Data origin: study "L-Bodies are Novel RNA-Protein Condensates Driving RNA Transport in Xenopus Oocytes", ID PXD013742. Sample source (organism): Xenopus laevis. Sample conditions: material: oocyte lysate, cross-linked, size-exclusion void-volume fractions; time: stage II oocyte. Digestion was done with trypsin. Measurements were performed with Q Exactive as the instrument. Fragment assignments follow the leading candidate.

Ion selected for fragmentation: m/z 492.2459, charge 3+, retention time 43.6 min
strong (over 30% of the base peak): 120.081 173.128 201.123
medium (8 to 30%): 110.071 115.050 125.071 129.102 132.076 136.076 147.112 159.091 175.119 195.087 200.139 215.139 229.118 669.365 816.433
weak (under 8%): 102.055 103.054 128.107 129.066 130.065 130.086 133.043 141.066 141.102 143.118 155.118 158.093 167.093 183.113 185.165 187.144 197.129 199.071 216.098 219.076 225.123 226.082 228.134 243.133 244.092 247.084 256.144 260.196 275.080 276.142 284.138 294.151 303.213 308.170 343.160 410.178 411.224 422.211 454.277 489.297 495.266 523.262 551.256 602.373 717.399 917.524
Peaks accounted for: 175.119 is y1, 303.213 is y2, 489.297 is y3, 602.373 is y4, 717.399 is y5, 917.524 is y7, 275.080 is b2, 158.093 is y1-NH3, 247.084 is a2, 133.043 is C(cam) immonium, 159.091 is W immonium
Best hit: NC[Carbamidomethyl]PWTVDLWKR [90%]
Mods: carbamidomethylation on C2 | Formula: C67H99N19O17S | Mass error: -1.9 ppm | Intensity explained: 12%